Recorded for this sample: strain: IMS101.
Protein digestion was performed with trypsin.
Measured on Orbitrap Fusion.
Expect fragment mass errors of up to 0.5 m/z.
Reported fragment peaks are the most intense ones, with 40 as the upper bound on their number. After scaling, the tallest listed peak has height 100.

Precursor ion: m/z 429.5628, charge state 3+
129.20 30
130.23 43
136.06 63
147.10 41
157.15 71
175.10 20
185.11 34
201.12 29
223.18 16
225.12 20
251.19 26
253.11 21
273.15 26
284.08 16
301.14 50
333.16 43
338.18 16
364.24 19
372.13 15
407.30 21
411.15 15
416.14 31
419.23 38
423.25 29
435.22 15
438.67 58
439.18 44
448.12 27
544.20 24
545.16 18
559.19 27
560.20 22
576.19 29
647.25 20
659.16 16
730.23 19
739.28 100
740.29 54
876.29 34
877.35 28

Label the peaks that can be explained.
739.28  y6+
157.15  a2+
136.06  immonium Y
438.67  y7++
740.29  y6+ 13C
333.16  y3+
147.10  y1+
876.29  y7+
185.11  b2+
576.19  y5+
448.12  y4+
559.19  y5-NH3+
411.15  b7-H2O++ or b4+

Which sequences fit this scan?
IALLHYQDGEK (99%)

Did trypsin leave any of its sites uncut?
Zero.